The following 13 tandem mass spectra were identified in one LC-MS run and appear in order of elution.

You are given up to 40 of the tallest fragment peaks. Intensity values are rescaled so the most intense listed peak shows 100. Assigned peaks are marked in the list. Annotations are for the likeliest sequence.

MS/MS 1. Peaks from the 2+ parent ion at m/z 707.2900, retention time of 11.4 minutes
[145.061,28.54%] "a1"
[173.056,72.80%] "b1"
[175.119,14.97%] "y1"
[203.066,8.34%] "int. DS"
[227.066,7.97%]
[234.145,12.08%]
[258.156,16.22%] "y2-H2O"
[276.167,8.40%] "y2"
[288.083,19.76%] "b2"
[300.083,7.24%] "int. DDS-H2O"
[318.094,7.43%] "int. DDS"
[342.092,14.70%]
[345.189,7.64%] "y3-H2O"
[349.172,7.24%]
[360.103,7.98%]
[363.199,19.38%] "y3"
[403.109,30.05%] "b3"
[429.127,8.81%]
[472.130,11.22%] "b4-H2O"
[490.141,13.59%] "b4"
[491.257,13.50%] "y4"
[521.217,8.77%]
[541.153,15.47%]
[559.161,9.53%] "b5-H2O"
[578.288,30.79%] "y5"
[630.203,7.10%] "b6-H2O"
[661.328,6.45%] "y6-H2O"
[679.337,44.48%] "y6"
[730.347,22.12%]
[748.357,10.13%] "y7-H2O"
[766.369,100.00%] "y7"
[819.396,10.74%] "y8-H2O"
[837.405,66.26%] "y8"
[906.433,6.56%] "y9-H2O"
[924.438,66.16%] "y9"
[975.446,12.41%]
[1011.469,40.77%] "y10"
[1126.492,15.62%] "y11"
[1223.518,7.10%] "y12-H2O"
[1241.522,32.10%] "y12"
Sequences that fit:
1) (carb)-EDDSSASTSQSTR (99%)

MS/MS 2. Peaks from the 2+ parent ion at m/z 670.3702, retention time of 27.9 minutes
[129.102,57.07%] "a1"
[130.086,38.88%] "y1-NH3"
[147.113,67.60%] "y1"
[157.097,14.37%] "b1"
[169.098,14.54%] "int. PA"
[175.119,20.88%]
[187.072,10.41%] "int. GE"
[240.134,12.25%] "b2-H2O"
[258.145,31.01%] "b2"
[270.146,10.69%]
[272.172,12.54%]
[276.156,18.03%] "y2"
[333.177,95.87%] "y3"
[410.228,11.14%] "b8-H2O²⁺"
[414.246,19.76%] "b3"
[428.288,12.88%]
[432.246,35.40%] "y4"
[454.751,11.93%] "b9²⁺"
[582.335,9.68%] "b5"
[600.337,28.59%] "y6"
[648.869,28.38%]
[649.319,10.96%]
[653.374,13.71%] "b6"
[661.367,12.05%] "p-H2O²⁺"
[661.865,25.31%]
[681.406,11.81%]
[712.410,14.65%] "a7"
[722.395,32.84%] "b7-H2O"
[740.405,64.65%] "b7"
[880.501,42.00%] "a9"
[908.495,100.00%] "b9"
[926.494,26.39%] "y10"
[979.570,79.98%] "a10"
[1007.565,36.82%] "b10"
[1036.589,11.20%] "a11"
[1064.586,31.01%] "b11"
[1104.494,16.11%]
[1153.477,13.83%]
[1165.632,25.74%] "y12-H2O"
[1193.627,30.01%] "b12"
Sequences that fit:
1) (carb)-LTRPAASPAVGEK (99%)

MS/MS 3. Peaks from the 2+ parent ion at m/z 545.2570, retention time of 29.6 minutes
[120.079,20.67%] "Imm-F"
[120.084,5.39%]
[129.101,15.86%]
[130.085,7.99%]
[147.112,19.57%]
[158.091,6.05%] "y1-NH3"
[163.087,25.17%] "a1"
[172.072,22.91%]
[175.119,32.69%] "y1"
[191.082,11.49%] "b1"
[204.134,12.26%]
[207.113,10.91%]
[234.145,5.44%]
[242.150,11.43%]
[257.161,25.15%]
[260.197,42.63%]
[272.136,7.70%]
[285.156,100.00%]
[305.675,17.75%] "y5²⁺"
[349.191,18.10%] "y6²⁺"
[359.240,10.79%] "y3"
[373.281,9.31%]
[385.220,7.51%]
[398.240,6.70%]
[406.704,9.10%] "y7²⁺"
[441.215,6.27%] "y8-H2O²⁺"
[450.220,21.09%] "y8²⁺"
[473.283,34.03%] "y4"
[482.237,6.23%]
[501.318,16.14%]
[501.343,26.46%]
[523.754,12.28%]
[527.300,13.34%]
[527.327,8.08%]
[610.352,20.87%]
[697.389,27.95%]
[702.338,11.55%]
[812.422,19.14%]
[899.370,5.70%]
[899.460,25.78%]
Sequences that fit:
1) (carb)-FSDSHNALR (99%)

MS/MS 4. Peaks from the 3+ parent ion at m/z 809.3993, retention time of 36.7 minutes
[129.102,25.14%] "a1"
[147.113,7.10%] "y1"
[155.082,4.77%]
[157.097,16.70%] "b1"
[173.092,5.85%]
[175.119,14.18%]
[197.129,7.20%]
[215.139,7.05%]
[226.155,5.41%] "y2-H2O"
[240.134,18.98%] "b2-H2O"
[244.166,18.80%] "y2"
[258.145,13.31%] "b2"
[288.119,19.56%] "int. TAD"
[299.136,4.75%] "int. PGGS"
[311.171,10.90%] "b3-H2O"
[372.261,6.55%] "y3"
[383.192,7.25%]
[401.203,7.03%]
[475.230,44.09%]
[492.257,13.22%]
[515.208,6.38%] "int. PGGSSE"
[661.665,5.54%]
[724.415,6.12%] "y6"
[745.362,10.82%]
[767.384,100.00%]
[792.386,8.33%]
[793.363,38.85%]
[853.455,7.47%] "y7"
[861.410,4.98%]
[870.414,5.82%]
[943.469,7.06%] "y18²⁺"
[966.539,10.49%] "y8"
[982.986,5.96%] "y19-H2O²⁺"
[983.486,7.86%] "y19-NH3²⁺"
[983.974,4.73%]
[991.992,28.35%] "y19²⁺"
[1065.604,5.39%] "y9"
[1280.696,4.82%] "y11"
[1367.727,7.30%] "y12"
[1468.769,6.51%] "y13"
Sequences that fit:
1) (carb)-LTADPGGSSETSSQVLENHTKPK (99%)

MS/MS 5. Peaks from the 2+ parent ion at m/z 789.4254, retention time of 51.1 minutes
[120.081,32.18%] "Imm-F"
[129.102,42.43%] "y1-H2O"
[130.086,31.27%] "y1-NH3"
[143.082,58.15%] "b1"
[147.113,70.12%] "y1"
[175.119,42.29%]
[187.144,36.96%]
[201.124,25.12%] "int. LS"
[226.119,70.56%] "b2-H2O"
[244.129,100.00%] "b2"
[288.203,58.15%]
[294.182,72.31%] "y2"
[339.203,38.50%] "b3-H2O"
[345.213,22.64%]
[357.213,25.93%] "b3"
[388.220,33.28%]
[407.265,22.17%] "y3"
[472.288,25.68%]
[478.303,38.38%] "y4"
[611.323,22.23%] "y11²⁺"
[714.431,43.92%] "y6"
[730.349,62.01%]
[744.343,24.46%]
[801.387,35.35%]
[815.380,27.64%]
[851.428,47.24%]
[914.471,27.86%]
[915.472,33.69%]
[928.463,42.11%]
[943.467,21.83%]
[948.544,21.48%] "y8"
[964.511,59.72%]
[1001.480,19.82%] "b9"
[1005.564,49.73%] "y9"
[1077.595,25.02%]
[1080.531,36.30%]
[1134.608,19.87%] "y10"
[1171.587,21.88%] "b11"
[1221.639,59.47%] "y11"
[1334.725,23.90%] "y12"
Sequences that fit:
1) (carb)-VTLSEGPHHVALFK (99%)

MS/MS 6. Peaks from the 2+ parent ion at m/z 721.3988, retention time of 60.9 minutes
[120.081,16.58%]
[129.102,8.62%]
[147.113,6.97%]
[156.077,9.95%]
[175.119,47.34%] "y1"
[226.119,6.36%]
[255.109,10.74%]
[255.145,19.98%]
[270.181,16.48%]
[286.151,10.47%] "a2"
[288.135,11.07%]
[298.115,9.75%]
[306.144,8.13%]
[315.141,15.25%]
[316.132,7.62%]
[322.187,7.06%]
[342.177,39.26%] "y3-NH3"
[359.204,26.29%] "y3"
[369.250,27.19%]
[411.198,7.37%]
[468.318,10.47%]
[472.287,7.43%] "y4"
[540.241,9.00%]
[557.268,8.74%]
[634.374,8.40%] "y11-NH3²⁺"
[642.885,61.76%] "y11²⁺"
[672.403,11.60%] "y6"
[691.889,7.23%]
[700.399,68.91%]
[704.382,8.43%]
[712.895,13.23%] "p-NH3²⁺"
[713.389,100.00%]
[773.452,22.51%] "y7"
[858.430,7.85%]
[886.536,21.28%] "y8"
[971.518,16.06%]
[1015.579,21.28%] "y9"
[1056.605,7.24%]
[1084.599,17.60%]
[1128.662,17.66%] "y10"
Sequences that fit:
1) (ac)-DRIEITSLLPSR (90%)

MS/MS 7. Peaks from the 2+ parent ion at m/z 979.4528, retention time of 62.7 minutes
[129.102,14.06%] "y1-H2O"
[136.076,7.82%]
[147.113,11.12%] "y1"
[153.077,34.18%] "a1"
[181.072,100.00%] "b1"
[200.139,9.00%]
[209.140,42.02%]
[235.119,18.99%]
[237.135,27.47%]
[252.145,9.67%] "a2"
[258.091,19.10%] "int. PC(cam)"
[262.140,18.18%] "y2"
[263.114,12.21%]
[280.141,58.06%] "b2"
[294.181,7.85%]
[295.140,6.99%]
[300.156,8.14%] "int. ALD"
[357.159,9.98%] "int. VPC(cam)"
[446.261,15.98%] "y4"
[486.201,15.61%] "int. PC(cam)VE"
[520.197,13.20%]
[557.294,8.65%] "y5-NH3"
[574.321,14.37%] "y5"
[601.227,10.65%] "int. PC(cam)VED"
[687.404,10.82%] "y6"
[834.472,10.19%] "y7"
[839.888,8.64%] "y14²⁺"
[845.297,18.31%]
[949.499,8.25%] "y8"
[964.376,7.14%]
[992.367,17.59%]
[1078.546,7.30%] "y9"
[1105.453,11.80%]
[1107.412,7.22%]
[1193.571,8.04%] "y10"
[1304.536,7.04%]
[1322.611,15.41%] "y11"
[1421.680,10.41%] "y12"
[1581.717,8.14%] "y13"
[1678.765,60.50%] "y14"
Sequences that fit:
1) (carb)-HVPC(cam)VEDEDFIQALDK (99%)

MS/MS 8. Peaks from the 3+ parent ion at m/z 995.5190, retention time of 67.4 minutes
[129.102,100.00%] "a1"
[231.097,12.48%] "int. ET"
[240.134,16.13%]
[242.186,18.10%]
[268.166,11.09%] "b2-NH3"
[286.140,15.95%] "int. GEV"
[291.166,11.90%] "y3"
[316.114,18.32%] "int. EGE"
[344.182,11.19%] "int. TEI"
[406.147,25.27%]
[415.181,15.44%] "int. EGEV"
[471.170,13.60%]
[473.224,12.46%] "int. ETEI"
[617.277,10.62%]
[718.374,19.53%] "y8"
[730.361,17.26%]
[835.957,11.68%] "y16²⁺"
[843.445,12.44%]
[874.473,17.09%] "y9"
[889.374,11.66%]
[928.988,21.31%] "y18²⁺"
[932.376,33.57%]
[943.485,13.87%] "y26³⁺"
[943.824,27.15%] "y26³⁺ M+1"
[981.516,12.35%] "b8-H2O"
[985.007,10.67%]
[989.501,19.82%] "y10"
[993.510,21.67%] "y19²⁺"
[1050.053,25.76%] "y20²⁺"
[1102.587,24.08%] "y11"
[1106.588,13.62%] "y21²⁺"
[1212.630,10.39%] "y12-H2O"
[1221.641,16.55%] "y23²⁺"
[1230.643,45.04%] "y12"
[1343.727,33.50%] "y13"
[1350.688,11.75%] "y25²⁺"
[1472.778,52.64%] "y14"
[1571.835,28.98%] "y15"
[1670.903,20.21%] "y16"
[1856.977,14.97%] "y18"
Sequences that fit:
1) (carb)-IKEETEIIEGEVVEIQIDRPATGTGSK (99%)

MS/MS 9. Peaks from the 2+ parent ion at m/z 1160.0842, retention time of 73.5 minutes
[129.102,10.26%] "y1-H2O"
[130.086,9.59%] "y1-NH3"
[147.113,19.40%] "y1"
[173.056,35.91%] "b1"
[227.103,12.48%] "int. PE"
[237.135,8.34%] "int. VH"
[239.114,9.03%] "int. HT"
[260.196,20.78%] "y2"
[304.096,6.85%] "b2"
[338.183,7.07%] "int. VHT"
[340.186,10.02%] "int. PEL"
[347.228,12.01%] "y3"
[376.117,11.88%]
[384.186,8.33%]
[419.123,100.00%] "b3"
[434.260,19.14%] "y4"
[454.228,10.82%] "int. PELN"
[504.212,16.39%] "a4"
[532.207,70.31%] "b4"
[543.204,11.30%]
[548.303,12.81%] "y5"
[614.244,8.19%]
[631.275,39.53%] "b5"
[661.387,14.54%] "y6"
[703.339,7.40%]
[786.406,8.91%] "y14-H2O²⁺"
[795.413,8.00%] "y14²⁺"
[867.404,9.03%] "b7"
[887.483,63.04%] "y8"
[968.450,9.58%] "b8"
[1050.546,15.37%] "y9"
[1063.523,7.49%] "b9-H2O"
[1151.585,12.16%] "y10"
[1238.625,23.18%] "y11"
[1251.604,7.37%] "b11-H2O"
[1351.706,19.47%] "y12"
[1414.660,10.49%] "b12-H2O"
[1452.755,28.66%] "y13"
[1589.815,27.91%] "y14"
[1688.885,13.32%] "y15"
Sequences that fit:
1) (carb)-EMDIVVHTLSTYPELNSSIK (99%)

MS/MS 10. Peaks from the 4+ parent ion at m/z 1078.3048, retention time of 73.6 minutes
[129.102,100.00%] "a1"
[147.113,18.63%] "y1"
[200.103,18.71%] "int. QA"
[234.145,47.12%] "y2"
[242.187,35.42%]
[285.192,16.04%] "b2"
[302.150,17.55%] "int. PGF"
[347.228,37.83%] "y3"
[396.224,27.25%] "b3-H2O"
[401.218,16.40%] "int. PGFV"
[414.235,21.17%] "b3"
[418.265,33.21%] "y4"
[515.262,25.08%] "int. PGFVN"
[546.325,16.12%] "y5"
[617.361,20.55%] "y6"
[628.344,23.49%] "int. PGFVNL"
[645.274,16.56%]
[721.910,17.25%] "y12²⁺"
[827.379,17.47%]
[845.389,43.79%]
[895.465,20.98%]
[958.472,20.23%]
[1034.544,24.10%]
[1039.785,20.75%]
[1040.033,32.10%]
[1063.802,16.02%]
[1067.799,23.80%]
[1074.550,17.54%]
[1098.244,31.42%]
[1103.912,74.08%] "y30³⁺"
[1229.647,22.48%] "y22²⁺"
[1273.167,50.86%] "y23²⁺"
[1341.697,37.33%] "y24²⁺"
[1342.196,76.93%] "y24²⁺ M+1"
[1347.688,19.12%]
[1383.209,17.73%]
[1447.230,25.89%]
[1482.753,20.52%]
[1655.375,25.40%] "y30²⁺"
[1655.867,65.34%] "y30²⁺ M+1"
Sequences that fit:
1) (carb)-LKEEEESLPGFVNLHSTETQTAGVIDRWELLQAQALSK (90%)

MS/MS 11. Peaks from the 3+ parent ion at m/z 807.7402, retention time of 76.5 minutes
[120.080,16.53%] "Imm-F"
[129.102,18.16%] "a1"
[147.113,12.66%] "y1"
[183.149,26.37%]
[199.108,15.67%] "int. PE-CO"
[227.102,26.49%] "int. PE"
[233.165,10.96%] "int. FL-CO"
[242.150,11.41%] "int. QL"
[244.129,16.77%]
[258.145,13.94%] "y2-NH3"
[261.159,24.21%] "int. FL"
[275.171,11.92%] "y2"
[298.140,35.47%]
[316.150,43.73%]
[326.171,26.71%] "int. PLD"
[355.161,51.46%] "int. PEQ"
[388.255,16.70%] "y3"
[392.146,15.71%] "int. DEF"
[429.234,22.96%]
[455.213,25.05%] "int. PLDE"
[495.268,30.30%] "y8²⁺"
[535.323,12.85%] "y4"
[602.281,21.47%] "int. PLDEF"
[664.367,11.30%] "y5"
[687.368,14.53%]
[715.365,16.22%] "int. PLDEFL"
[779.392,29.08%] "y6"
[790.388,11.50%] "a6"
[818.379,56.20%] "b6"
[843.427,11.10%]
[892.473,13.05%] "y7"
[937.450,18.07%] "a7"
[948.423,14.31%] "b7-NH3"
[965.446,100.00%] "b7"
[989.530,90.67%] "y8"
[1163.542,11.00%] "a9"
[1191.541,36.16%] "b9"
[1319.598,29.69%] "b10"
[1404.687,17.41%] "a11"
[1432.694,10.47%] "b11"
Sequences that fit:
1) (carb)-INDRFEFPEQLPLDEFLQK (99%)

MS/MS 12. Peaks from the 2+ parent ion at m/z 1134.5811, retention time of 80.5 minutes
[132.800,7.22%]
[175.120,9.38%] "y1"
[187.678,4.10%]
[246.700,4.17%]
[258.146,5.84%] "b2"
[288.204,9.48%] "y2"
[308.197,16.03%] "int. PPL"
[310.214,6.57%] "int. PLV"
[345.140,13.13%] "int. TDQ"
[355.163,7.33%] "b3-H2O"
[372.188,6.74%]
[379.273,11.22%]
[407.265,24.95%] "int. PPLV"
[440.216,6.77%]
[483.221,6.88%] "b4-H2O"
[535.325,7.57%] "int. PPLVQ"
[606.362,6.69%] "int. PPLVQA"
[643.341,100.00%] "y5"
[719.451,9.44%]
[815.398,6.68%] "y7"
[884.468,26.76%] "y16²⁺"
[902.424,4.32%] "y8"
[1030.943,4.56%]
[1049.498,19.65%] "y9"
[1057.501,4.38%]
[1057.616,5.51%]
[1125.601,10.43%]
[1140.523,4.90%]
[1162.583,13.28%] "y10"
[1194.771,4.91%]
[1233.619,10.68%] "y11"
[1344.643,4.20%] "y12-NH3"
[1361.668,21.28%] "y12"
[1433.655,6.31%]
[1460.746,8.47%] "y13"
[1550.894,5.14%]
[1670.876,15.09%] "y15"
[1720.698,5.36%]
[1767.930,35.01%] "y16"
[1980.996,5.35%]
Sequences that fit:
1) (carb)-LTDQPPLVQAIFSGDPEEIR (99%)

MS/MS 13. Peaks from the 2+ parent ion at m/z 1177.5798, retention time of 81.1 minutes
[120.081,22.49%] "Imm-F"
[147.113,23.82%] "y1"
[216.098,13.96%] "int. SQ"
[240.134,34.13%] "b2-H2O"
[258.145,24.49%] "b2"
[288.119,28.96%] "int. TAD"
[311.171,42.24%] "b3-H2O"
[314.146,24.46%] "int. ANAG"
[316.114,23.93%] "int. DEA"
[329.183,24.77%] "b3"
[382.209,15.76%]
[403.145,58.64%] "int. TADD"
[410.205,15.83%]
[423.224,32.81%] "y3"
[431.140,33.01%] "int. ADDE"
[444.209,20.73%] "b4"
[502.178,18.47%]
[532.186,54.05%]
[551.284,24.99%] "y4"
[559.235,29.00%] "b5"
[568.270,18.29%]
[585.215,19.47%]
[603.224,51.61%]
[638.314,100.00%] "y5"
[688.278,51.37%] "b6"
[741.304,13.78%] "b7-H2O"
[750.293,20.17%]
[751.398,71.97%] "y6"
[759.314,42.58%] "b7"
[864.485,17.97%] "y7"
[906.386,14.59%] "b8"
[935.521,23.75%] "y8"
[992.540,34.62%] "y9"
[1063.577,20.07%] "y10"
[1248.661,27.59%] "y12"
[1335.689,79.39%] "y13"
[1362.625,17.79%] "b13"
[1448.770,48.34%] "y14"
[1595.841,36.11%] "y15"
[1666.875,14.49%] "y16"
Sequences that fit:
1) (carb)-LTADDEAFLSANAGAILSQFEK (99%)

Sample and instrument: Taxon: Homo sapiens. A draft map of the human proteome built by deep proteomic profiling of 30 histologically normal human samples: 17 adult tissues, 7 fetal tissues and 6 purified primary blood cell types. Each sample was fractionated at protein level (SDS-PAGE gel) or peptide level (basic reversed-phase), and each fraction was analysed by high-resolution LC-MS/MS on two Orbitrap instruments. Enzyme used for proteolysis: trypsin. Fragmentation was done with HCD.